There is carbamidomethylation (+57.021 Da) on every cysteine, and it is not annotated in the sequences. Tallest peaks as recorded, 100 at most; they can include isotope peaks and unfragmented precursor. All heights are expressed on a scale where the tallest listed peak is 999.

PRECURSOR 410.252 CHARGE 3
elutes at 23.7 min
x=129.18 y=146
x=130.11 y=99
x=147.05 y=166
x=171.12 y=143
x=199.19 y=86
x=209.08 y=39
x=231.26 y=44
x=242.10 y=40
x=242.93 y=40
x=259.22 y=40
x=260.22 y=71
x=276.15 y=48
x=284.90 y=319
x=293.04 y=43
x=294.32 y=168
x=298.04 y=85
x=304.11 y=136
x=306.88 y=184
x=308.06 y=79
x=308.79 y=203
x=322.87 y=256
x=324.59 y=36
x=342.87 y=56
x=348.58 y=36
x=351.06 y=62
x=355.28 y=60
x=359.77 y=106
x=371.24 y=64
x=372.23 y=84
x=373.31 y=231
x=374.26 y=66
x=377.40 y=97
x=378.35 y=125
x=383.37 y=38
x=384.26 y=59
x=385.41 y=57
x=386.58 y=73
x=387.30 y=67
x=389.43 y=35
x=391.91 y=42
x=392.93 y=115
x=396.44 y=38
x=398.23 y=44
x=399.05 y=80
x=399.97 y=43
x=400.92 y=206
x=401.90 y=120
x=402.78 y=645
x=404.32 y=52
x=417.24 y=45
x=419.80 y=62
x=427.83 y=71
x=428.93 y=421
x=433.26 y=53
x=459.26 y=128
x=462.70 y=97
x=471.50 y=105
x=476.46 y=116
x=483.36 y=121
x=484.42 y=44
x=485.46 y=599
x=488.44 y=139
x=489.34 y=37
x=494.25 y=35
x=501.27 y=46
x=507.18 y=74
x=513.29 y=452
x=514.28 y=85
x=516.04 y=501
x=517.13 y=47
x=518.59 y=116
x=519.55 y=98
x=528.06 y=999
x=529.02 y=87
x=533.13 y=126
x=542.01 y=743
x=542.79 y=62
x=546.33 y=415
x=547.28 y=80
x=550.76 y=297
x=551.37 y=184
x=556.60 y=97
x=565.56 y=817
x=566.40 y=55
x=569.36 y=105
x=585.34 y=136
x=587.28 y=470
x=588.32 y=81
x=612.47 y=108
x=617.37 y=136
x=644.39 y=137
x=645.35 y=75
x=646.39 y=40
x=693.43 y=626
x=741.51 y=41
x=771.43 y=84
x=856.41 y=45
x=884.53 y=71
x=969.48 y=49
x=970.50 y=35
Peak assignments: 147.05: y1 +K, 260.22: y2 +I, 373.31: y3 +L, 488.44: y4 +D, 617.37: y5 +E, 516.04: y8^2+ +RKE, 565.56: y9^2+ +V, 377.40: y9^3+, 199.19: b2 +VV, 483.36: b4 +RK, 612.47: b5 +E, 306.88: b5^2+, 741.51: b6 +E, 428.93: b7^2+ +D, 969.48: b8 +L, 485.46: b8^2+, 542.01: b9^2+ +I, 129.18: y1-18, 476.46: b8-18^2+, 171.12: a2, 374.26: y3 isotope, 484.42: b4 isotope, 489.34: y4 isotope, 970.50: b8 isotope
First choice: VVRKEEDLIK (prob. 0.99)
Modified residues: none
Monoisotopic mass: 1227.7187 Da
Explained intensity: 34%
Cleavages seen: 8 of 9
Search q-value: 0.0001
Neutral mass: 1227.734 Da
Residues whose order the peaks leave open: R3-K4

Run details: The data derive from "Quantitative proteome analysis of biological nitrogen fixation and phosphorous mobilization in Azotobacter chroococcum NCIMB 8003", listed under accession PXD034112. Sample details: organism: Azotobacter chroococcum; strain: NCIMB 8003; material: cells. The digest was prepared with trypsin. The instrument was Orbitrap Fusion, and the fragmentation method was CID. Fragments were measured at unit resolution, so match them within 0.5 m/z.